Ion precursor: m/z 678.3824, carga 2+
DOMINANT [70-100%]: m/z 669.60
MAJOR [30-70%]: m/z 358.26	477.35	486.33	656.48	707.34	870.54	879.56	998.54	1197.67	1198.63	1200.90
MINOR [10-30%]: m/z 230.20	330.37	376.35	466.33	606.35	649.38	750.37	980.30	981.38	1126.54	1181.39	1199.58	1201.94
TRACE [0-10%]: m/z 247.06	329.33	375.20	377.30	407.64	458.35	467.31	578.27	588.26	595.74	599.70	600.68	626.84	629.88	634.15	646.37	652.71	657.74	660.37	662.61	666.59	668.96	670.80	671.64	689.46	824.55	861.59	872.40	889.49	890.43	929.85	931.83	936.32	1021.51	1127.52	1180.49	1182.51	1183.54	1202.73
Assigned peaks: y1 +K[TMT6plex] (376.35); y2 +T (477.35); y3 +E (606.35); y4 +T (707.34); y5 +Y (870.54); y6 +Q (998.54); b1 +[TMT6plex]-Q (358.26); b2 +Q (486.33); b3 +Y (649.38); b4 +T (750.37); b5 +E (879.56); y4-H2O (689.46); b5-H2O (861.59); a1 (330.37); a2 (458.35); prec-H2O++ (669.60); y1 M+1 (377.30)
Hits:
1. [TMT6plex]-QQYTETK[TMT6plex] (0.99)
Theoretical neutral mass: 1354.7498 Da
Bond coverage: 6 of 6
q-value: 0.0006
From protein: Signal transducing adapter molecule 2 (Stam2, O88811)
Neutral mass: 1354.750 Da

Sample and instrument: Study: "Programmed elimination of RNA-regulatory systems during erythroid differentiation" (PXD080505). The study's record names Homo sapiens and Mus musculus. The digestion used trypsin. Fragmented by CID. Fragments were measured at unit resolution, so match them within 0.5 m/z.